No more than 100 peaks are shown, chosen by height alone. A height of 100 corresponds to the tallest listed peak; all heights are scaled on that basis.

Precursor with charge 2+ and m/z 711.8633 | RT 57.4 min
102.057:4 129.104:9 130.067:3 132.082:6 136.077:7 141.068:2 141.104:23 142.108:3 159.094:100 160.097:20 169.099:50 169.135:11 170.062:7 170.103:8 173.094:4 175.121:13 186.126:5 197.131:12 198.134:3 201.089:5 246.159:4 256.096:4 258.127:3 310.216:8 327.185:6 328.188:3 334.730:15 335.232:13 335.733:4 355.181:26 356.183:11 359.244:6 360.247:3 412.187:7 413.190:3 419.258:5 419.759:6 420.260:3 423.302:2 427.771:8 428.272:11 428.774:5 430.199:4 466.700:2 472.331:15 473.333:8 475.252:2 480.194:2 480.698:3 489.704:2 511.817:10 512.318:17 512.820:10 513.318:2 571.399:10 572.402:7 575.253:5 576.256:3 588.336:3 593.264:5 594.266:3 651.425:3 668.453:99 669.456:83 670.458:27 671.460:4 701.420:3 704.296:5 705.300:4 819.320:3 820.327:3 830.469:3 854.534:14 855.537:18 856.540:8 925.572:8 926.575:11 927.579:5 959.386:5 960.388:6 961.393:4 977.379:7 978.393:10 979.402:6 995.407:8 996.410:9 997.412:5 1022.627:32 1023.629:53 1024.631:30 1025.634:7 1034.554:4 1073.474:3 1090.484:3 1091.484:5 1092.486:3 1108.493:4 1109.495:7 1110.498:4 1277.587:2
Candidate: AESTGFEILNWR - 99%
Modifications: none
Elemental formula: C64H95N17O20
Precursor error: +12.7 ppm
Matched intensity: 17%
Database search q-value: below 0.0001
Stretches of unproven order: A1-E2, S3-T4, G5-F6, N10-W11
Annotated peaks: y1+ at 175.121; y3+ at 475.252; y4+ at 588.336; y5+ at 701.420; y6+ at 830.469; y8+ at 1034.554; b2+ at 201.089; b6+ at 593.264; b6-H2O+ at 575.253; b7-H2O+ at 704.296; a2+ at 173.094; immonium E at 102.057; immonium W at 159.094; immonium W isotope at 160.097; b6-H2O+ isotope at 576.256; b6+ isotope at 594.266; b7-H2O+ isotope at 705.300

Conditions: Recorded for this sample: material: bacterial cells; medium: meat simulation medium; time: exponential growth phase. Proteins were cut into peptides with trypsin. Tandem mass spectra were obtained on Q Exactive HF-X by means of HCD fragmentation.